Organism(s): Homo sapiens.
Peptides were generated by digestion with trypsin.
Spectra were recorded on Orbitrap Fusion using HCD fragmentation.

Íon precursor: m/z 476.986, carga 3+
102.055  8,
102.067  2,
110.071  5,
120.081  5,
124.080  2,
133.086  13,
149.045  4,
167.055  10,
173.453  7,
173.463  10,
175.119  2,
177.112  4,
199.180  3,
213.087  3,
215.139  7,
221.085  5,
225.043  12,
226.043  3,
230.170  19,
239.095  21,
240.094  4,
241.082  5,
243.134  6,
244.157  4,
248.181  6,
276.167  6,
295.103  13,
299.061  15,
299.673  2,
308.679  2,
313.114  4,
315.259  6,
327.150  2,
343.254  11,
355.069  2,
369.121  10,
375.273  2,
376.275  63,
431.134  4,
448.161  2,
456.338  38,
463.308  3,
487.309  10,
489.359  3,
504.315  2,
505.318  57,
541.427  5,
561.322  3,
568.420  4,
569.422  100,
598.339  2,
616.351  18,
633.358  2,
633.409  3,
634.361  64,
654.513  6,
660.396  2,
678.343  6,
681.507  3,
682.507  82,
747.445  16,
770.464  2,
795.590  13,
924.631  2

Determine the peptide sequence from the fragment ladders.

Precursor neutral mass is 1427.936 Da (m/z 476.986, charge state 3+).

y series read C-terminus first; origin at water plus a proton (19.018):
y1 376.275: +357.257 = K(+229.16)
y2 505.318: +129.043 = E
y3 634.361: +129.043 = E
y4 747.445: +113.084 = L/I
Going from the last y ion to the whole peptide (MH+): 681.50 = a gap, left open

From a start of one proton (1.007), the b ions read from the N-terminal end:
b1 343.254: +342.247 = L/I with the terminal +229.16
b2 456.338: +113.084 = L/I
b3 569.422: +113.084 = L/I
b4 682.507: +113.085 = L/I
b5 795.590: +113.083 = L/I
b6 924.631: +129.041 = E
Subtracting water and the last b ion from MH+: 486.30 = tentatively E + K(+229.16), order unknown

The peptide matched here is [+229.1629]-ILLLLEEK[+229.1629]; its mass is calculated as 1427.937 Da. Telling L from I takes more than these masses.

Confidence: confident
Interpreted peaks:
569.422 → b3
682.507 → b4
634.361 → y3
376.275 → y1
505.318 → y2
456.338 → b2
230.170 → whole tag
616.351 → y3-H2O
747.445 → y4
795.590 → b5
343.254 → b1
487.309 → y6^2
102.055 → imm. E
215.139 → LE-CO internal
243.134 → LE internal
315.259 → a1
654.513 → a4
541.427 → a3
244.157 → y2-H2O^2
308.679 → y3-H2O^2
924.631 → b6